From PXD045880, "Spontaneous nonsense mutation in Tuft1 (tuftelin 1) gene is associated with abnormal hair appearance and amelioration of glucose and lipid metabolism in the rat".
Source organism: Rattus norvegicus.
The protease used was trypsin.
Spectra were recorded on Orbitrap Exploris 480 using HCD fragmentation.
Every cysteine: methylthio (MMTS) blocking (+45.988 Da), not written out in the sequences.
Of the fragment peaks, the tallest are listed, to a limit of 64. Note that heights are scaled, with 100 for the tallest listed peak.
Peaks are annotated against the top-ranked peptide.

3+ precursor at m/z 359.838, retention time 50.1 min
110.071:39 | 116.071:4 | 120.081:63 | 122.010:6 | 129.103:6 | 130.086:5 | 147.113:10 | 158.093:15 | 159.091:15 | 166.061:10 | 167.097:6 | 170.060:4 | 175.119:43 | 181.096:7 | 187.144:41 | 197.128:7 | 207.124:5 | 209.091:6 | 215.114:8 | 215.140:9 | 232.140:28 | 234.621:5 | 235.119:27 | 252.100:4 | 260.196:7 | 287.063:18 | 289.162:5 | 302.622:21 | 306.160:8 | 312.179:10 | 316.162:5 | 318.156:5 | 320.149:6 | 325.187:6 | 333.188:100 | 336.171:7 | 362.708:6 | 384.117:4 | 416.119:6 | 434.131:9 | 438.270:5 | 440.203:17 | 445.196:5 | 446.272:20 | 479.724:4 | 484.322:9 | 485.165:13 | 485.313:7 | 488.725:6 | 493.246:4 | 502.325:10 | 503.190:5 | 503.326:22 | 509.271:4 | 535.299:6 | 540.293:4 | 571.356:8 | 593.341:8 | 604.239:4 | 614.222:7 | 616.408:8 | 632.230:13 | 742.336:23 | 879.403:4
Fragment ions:
175.119: y1
232.140: y2
333.188: y3
167.097: y3 2+
446.272: y4
593.341: y5
742.336: y6
879.403: y7
440.203: y7 2+
488.725: y8 2+
336.171: b3
485.165: b4
632.230: b5
158.093: y1-NH3
215.114: y2-NH3
316.162: y3-NH3
479.724: y8-H2O 2+
181.096: b2-H2O
318.156: b3-H2O
614.222: b5-H2O
604.239: a5
187.144: int LT-CO
197.128: int LT-H2O
207.124: int PH-CO
215.140: int LT
235.119: int PH
287.063: int HC
384.117: int PHC
434.131: int HCF
110.071: H immonium
120.081: F immonium
Putative peptide: TPHCFLTGR (0.99)
Modified residues: only the fixed ones
Source protein: Isoaspartyl peptidase/L-asparaginase (Asrgl1, Q8VI04)
Protein positions: 135-143
Measured neutral mass: 1076.492 Da
Order not fixed by the main ion series: none